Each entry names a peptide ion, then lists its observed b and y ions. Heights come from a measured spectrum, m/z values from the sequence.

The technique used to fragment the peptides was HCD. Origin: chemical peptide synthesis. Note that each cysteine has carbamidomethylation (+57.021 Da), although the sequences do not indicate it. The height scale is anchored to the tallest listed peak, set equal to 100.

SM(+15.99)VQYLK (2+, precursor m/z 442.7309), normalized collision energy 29
147.113 = 40 <y1> | 235.075 = 52 <b2> | 260.197 = 21 <y2> | 325.697 = 1 <y5^2> | 334.143 = 8 <b3> |
399.215 = 5 <y6^2> | 423.260 = 33 <y3> | 462.202 = 7 <b4> | 551.319 = 25 <y4> | 625.265 = 4 <b5> |
650.387 = 100 <y5> | 797.423 = 6 <y6>

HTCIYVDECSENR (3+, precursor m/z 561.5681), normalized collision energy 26
338.150 = 22 <b5^2> | 418.204 = 16 <y3> | 505.237 = 87 <y4> | 512.229 = 85 <b4> | 665.267 = 72 <y5> |
675.292 = 100 <b5> | 774.360 = 30 <b6> | 794.310 = 26 <y6> | 889.387 = 23 <b7> | 909.337 = 82 <y7> |
1008.405 = 16 <y8> | 1018.430 = 16 <b8>

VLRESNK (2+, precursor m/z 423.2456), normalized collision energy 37
147.113 = 65 <y1> | 213.160 = 26 <b2> | 261.156 = 9 <y2> | 348.188 = 8 <y3> | 350.193 = 4 <b6^2> |
369.261 = 44 <b3> | 373.711 = 10 <y6^2> | 477.230 = 6 <y4> | 498.303 = 25 <b4> | 585.336 = 50 <b5> |
633.331 = 38 <y5> | 699.378 = 100 <b6> | 746.416 = 63 <y6>

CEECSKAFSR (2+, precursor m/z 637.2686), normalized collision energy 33
175.119 = 29 <y1> | 262.151 = 27 <y2> | 290.081 = 81 <b2> | 409.219 = 34 <y3> | 419.123 = 46 <b3> |
428.211 = 18 <y7^2> | 480.257 = 77 <y4> | 492.732 = 30 <y8^2> | 557.253 = 16 <y9^2> | 579.154 = 7 <b4> |
608.352 = 33 <y5> | 695.383 = 64 <y6> | 855.414 = 81 <y7> | 865.318 = 9 <b7> | 984.457 = 100 <y8> |
1113.499 = 9 <y9>

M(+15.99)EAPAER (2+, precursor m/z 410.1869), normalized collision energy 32
175.119 = 26 <y1> | 236.629 = 16 <y4^2> | 277.085 = 19 <b2> | 348.122 = 16 <b3> | 375.199 = 8 <y3> |
472.251 = 100 <y4> | 543.289 = 46 <y5> | 672.331 = 14 <y6>

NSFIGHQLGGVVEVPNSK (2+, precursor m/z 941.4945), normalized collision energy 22
202.082 = 2 <b2> | 234.145 = 3 <y2> | 349.151 = 10 <b3> | 445.241 = 100 <y4> | 462.235 = 5 <b4> |
519.256 = 2 <b5> | 544.309 = 19 <y5> | 656.315 = 10 <b6> | 673.352 = 12 <y6> | 682.370 = 7 <y13^2> |
710.881 = 8 <y14^2> | 767.423 = 10 <y15^2> | 772.420 = 11 <y7> | 784.374 = 11 <b7> | 840.957 = 8 <y16^2> |
897.458 = 15 <b8> | 928.510 = 5 <y9> | 954.479 = 2 <b9> | 985.531 = 13 <y10> | 1011.501 = 3 <b10> |
1098.615 = 12 <y11> | 1110.569 = 9 <b11> | 1209.637 = 12 <b12> | 1226.674 = 9 <y12> | 1338.680 = 17 <b13> |
1363.733 = 4 <y13> | 1420.754 = 15 <y14> | 1437.749 = 55 <b14>

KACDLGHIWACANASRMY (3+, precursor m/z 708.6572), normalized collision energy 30
182.081 = 33 <y1> | 200.139 = 7 <b2> | 235.115 = 3 <y3^2> | 391.684 = 100 <b7^2> | 448.226 = 40 <b8^2> |
469.223 = 5 <y3> | 475.197 = 11 <b4> | 486.705 = 5 <y8^2> | 541.266 = 28 <b9^2> | 556.255 = 15 <y4> |
576.785 = 51 <b10^2> | 627.292 = 19 <y5> | 645.302 = 24 <b6> | 656.800 = 13 <b11^2> | 692.318 = 10 <b12^2> |
740.335 = 4 <y12^2> | 741.335 = 39 <y6> | 768.845 = 4 <y13^2> | 782.361 = 64 <b7> | 784.858 = 4 <b14^2> |
812.372 = 39 <y7> | 825.387 = 4 <y14^2> | 882.901 = 4 <y15^2> | 895.445 = 33 <b8> | 962.916 = 11 <y16^2> |
972.403 = 64 <y8> | 998.435 = 22 <y17^2> | 1043.440 = 70 <y9> | 1229.519 = 52 <y10> | 1342.603 = 9 <y11>